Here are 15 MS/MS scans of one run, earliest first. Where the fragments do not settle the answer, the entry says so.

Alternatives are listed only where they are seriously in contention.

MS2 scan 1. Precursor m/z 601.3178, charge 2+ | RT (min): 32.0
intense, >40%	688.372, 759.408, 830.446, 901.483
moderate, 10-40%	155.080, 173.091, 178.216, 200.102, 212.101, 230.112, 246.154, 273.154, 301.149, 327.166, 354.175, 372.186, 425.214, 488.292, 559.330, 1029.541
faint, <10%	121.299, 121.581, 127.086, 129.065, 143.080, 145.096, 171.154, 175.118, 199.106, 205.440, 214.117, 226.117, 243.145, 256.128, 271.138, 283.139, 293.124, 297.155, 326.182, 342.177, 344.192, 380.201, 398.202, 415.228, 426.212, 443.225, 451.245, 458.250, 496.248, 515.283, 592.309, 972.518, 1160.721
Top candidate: ATGAAAAEAK(gg)AR
Assignment confidence: 0.99
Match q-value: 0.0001 | Protein: ATP-binding cassette sub-family F member 1 (ABCF1, Q8NE71) | Location: 421-432 | Species: Homo sapiens
Identified fragments:
- 129.065: int(GA)
- 143.080: int(AA)
- 145.096: a(2)
- 155.080: b(2)-H2O
- 173.091: b(2)
- 175.118: y(1)
- 200.102: int(GAA)
- 212.101: b(3)-H2O
- 214.117: int(AAA)
- 230.112: b(3)
- 246.154: y(2)
- 271.138: int(GAAA)
- 273.154: a(4)
- 283.139: b(4)-H2O
- 301.149: b(4)
- 344.192: a(5)
- 354.175: b(5)-H2O
- 372.186: b(5)
- 415.228: a(6)
- 425.214: b(6)-H2O
- 443.225: b(6)
- 451.245: y(8)^2
- 488.292: y(3)
- 496.248: b(7)-H2O
- 559.330: y(4)
- 592.309: precursor-H2O^2
- 688.372: y(5)
- 759.408: y(6)
- 830.446: y(7)
- 901.483: y(8)
- 972.518: y(9)
- 1029.541: y(10)

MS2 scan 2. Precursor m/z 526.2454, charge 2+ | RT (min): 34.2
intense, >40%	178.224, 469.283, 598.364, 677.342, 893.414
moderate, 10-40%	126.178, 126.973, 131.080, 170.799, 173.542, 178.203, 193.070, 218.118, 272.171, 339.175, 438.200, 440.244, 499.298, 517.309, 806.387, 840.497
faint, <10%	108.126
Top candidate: GTSEC(cam)TQLR
Assignment confidence: 0.99
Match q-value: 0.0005 | Protein: AP-4 complex accessory subunit Tepsin (TEPSIN, Q96N21) | Location: 291-299 | Species: Homo sapiens
Identified fragments:
- 131.080: a(2)
- 218.118: a(3)
- 339.175: y(5)^2
- 438.200: y(7)-H2O^2
- 499.298: y(4)-H2O
- 517.309: y(4)
- 677.342: y(5)
- 806.387: y(6)
- 893.414: y(7)

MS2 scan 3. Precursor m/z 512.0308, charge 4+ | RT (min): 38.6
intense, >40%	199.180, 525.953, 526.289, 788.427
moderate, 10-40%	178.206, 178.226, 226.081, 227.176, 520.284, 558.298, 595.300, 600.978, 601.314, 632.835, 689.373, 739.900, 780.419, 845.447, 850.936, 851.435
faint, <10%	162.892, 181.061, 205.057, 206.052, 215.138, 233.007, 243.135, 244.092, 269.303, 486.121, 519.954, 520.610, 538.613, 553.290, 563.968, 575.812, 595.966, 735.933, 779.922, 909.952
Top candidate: LLENPTINHQK(gg)NRPTR
Assignment confidence: 0.99
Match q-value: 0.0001 | Protein: Condensin complex subunit 1 (NCAPD2, Q15021) | Location: 205-220 | Species: Homo sapiens
Identified fragments:
- 199.180: a(2)
- 215.138: int(TI)
- 226.081: int(EN-H2O)
- 227.176: b(2)
- 243.135: int(LE)
- 244.092: int(EN)
- 525.953: y(12)^3
- 526.289: y(12)^3 M+1
- 558.298: b(13)^3
- 563.968: y(13)^3
- 575.812: y(8)^2
- 632.835: y(9)^2
- 689.373: y(10)^2
- 739.900: y(11)^2
- 788.427: y(12)^2
- 845.447: y(13)^2

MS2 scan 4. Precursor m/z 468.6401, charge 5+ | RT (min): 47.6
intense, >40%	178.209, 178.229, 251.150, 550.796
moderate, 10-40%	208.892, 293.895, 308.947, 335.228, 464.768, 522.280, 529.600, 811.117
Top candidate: LHLAK(gg)VGDC(cam)MGDSGDKPLRR
Assignment confidence: 0.90
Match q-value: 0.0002 | Protein: Sodium-dependent phosphate transporter 1 (SLC20A1, Q8WUM9) | Location: 395-414 | Species: Homo sapiens
Identified fragments:
- 251.150: b(2)
- 335.228: y(5)^2
- 464.768: y(8)^2
- 522.280: y(9)^2
- 550.796: y(10)^2

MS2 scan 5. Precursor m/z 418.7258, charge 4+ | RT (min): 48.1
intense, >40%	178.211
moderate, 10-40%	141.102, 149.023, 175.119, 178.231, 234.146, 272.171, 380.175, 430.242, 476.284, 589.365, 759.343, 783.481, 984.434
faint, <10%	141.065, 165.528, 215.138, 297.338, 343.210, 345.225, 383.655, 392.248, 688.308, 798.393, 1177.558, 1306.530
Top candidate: ADDGRPFPQVIK(gg)SK
Assignment confidence: 0.90
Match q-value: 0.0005 | Protein: Fructose-bisphosphate aldolase A (ALDOA, P04075) | Location: 88-101 | Species: Homo sapiens
Identified fragments:
- 234.146: y(2)
- 380.175: b(7)^2
- 476.284: y(3)
- 589.365: y(4)
- 759.343: b(7)

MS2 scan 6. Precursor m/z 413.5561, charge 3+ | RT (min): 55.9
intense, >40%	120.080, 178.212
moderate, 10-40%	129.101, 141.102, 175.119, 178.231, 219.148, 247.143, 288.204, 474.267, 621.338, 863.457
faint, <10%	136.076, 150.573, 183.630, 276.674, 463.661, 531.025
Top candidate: VFEK(gg)FGEIR
Assignment confidence: 0.99
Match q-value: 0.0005 | Protein: A-kinase anchor protein 17A (AKAP17A, Q02040) | Location: 177-185 | Species: Homo sapiens
Identified fragments:
- 120.080: F immonium
- 175.119: y(1)
- 219.148: a(2)
- 247.143: b(2)
- 288.204: y(2)
- 474.267: y(4)
- 621.338: y(5)
- 863.457: y(6)

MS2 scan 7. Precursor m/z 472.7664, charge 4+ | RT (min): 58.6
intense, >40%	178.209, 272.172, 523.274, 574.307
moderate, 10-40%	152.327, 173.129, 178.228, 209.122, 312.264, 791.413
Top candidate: K(gg)LWKALDKDQYLPR
Assignment confidence: 0.35
Close rivals: KLWK(gg)ALDKDQYLPR [0.15]; KLWKALDK(gg)DQYLPR [0.05]
Identified fragments under the best match:
- 272.172: y(2)
- 574.307: y(9)^2
- 791.413: y(6)

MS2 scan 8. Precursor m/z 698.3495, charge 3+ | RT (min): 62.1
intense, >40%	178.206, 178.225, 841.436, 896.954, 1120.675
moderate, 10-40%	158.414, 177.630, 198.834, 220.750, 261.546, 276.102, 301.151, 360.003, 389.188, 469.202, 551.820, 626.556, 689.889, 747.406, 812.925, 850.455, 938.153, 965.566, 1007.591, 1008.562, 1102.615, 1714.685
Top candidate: (pyro)-QTAQGMDYLHAK(gg)NIIHR
Assignment confidence: 0.90
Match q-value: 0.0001
Identified fragments:
- 301.151: int(TAQ)
- 469.202: b(5)
- 551.820: y(8)^2
- 689.889: y(10)^2
- 747.406: y(11)^2
- 812.925: y(12)^2
- 841.436: y(13)^2
- 896.954: y(14)-NH3^2
- 965.566: y(7)
- 1102.615: y(8)

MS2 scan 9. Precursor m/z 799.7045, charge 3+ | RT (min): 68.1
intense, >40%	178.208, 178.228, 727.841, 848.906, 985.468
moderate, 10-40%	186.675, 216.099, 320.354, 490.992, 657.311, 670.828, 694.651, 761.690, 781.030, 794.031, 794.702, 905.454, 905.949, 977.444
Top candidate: (pyro)-QTSQC(cam)LK(gg)NLETFC(cam)EETRR
Assignment confidence: 0.90
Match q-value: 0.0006 | Protein: Leucine--tRNA ligase, cytoplasmic (LARS1, Q9P2J5) | Location: 542-559 | Species: Homo sapiens
Identified fragments:
- 670.828: y(10)^2
- 727.841: y(11)^2
- 794.031: precursor-NH3^3
- 848.906: y(12)^2
- 905.454: y(13)^2
- 905.949: y(13)^2 M+1
- 985.468: y(14)^2

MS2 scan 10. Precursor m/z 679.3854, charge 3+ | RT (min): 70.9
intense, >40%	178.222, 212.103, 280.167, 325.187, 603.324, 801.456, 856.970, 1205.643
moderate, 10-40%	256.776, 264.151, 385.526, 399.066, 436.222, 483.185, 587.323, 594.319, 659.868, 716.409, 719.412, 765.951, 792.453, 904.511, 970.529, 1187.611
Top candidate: TFKQRYPGQVILK(gg)STR
Assignment confidence: 0.60
Identified fragments:
- 587.323: y(4)-H2O
- 594.319: b(10)-H2O^2
- 603.324: b(10)^2
- 659.868: b(11)^2
- 716.409: b(12)^2
- 1187.611: b(10)-H2O
- 1205.643: b(10)

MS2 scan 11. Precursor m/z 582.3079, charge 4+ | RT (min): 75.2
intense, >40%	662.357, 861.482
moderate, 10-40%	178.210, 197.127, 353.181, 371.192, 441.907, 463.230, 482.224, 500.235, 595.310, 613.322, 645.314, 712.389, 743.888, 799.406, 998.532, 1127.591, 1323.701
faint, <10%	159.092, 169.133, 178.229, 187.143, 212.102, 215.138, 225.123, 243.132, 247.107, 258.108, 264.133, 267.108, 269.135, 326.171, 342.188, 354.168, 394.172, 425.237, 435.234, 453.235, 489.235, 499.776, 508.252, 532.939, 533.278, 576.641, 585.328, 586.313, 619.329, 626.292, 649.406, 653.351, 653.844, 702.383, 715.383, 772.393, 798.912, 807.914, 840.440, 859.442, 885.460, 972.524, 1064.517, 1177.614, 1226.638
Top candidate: ELQELVQYPVEHPDK(gg)FLK
Assignment confidence: 0.98
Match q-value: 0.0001 | Protein: Transitional endoplasmic reticulum ATPase (VCP, P55072) | Location: 488-505 | Species: Homo sapiens
Identified fragments:
- 169.133: int(PV-CO)
- 197.127: int(PV)
- 215.138: a(2)
- 225.123: b(2)-H2O
- 243.132: b(2)
- 258.108: int(QE)
- 267.108: int(EH)
- 326.171: int(PVE)
- 353.181: b(3)-H2O
- 354.168: b(3)-NH3
- 371.192: b(3)
- 441.907: y(10)^3
- 463.230: int(PVEH)
- 482.224: b(4)-H2O
- 489.235: int(YPVE)
- 499.776: y(7)^2
- 500.235: b(4)
- 585.328: a(5)
- 595.310: b(5)-H2O
- 613.322: b(5)
- 649.406: y(4)
- 653.351: y(10)-H2O^2
- 653.844: y(10)-NH3^2
- 662.357: y(10)^2
- 712.389: b(6)
- 743.888: y(11)^2
- 798.912: y(12)-H2O^2
- 799.406: y(12)-NH3^2
- 807.914: y(12)^2
- 840.440: b(7)
- 861.482: y(6)
- 998.532: y(7)
- 1127.591: y(8)
- 1226.638: y(9)
- 1323.701: y(10)

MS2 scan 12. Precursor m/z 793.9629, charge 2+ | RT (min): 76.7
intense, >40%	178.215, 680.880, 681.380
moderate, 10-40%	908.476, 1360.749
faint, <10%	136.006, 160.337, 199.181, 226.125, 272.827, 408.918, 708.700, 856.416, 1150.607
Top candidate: LIPLK(gg)TMTSDILK
Assignment confidence: 0.85
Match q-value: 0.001 | Protein: Mitotic spindle assembly checkpoint protein MAD2B (MAD2L2, Q9UI95) | Location: 186-198 | Species: Homo sapiens
Identified fragments:
- 199.181: a(2)
- 680.880: y(11)^2
- 681.380: y(11)^2 M+1
- 908.476: y(8)
- 1150.607: y(9)
- 1360.749: y(11)

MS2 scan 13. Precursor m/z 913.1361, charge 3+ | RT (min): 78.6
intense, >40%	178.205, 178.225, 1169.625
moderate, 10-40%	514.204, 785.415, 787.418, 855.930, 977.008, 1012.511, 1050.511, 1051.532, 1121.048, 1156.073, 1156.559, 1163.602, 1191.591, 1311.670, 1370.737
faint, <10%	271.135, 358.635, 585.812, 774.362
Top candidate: LK(gg)AASEAPEEEVSLPWVHLAYQR
Assignment confidence: 0.90
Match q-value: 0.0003 | Protein: E3 ubiquitin-protein ligase RNF213 (RNF213, Q63HN8) | Location: 3798-3820 | Species: Homo sapiens
Identified fragments:
- 785.415: b(7)
- 787.418: y(6)
- 977.008: y(16)^2
- 1012.511: y(17)^2
- 1156.073: y(20)^2
- 1169.625: y(9)
- 1191.591: y(21)^2

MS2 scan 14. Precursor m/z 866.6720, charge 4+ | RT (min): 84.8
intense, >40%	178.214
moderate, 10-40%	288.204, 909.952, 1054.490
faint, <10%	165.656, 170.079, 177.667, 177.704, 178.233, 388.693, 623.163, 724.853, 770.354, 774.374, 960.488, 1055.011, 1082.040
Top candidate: (pyro)-QLSSEELEQFQK(gg)TGTIVVEGHELHDEDIR
Assignment confidence: 0.60
Identified fragments:
- 288.204: y(2)
- 724.853: y(12)^2
- 770.354: b(7)
- 774.374: y(13)^2
- 909.952: y(16)^2
- 960.488: y(17)^2

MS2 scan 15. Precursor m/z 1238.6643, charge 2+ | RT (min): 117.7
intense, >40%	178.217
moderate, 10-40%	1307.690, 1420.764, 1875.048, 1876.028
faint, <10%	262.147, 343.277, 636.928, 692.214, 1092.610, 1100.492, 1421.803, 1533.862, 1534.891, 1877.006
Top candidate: VMEELPLMLLSEFSLVDK(gg)LR
Assignment confidence: 0.60
Identified fragments:
- 1307.690: y(10)
- 1420.764: y(11)
- 1533.862: y(12)
- 1875.048: y(15)

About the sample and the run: The sample was prepared from Homo sapiens. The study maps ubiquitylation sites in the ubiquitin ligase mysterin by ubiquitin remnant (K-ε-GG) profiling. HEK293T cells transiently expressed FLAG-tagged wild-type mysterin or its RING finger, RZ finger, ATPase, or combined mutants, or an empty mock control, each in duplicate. Sample conditions: strain: HEK293T; material: cells; genotype: mysterin RING finger and RZ finger mutant (H4014N/H4509A) overexpression; extract: K-ε-GG ubiquitin remnant peptide enrichment. The peptides come from proteins digested with trypsin. Instrument used: Orbitrap Fusion Lumos. Fragmentation used: HCD.